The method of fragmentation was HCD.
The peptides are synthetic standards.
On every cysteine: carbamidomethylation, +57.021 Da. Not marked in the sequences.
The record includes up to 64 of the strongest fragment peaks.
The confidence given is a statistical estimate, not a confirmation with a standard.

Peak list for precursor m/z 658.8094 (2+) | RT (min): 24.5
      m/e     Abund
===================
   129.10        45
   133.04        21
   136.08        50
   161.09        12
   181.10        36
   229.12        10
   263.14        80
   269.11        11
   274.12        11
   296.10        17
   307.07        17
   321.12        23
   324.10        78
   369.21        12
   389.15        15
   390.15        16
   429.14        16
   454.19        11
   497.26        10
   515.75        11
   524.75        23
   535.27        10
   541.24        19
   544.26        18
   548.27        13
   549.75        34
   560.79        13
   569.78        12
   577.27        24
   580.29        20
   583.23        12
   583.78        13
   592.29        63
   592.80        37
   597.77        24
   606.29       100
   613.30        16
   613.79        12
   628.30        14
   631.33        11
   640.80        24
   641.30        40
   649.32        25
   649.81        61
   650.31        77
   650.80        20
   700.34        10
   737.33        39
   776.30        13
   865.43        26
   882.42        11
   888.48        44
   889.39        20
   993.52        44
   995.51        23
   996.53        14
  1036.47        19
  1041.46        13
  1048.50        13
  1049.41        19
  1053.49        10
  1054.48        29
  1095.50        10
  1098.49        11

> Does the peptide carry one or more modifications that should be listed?
No modification to report.

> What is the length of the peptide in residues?
Length: 10 residues.

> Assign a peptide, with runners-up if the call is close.
YCKKPFNCLS
ID confidence: 0.99

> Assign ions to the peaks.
[(133.04, "imm. C(cam)"), (136.08, "imm. Y"), (296.10, "a2"), (324.10, "b2"), (497.26, "y8²⁺"), (541.24, "b8-NH3²⁺"), (549.75, "b8²⁺"), (577.27, "y9²⁺"), (580.29, "b4"), (597.77, "b9-NH3²⁺"), (606.29, "b9²⁺"), (649.81, "precursor-H2O²⁺"), (650.31, "precursor-NH3²⁺"), (737.33, "y6"), (865.43, "y7"), (993.52, "y8"), (1098.49, "b8")]